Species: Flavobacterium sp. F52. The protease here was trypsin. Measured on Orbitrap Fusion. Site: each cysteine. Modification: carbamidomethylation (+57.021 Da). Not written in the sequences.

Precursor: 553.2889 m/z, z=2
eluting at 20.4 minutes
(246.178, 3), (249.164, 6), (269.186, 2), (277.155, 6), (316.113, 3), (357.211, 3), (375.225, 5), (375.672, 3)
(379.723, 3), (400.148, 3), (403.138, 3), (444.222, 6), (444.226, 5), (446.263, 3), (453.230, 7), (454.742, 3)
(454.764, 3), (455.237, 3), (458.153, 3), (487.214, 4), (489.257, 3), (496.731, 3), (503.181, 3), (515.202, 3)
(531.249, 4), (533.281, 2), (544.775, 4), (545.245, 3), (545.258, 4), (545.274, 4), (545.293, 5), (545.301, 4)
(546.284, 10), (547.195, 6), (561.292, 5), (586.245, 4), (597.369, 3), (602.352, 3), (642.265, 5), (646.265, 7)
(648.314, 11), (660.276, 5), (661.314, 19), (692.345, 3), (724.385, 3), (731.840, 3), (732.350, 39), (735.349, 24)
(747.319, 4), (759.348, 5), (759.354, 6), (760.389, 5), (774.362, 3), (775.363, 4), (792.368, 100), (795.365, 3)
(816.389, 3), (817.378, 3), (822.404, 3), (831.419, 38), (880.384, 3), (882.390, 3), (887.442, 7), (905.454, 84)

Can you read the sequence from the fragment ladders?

The 2+ precursor at m/z 553.2889 corresponds to a neutral mass of 1104.563 Da.

Reading the y ions from the C-terminus, with water plus a proton (19.018) as the start:
y2 246.178: +227.160 = a gap that may be K + V (this step gives no order)
y3 375.225: +129.047 = E
y4 446.263: +71.038 = A
y5 561.292: +115.029 = D
y6 648.314: +87.022 = S
y7 735.349: +87.035 = S
y8 792.368: +57.019 = G
y9 905.454: +113.086 = L/I
Intact peptide (MH+) less the final y ion: 200.12 = a gap that may be L/I + S, or T + V (this step gives no order)

So far the sequence reads [200.12]LGSSDAE[227.160], with masses in place of the unread parts. Each L may be isoleucine.

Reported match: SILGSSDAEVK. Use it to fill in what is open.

SI weighs 200.116, for the gap of 200.12.
VK weighs 227.163, for the gap of 227.160.
The whole peptide comes to 1104.566 Da, against 1104.563 measured.

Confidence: 99%
Annotated peaks: y2 (246.178), internal DAE (316.113), y3-H2O (357.211), y3 (375.225), y9-H2O²⁺ (444.226), y4 (446.263), y9²⁺ (453.230), parent-NH3²⁺ (544.775), parent-NH3²⁺ 13C (545.274), b6 (545.293), y5 (561.292), y6 (648.314), y7 (735.349), y8-H2O (774.362), y8 (792.368), y9-H2O (887.442), y9 (905.454)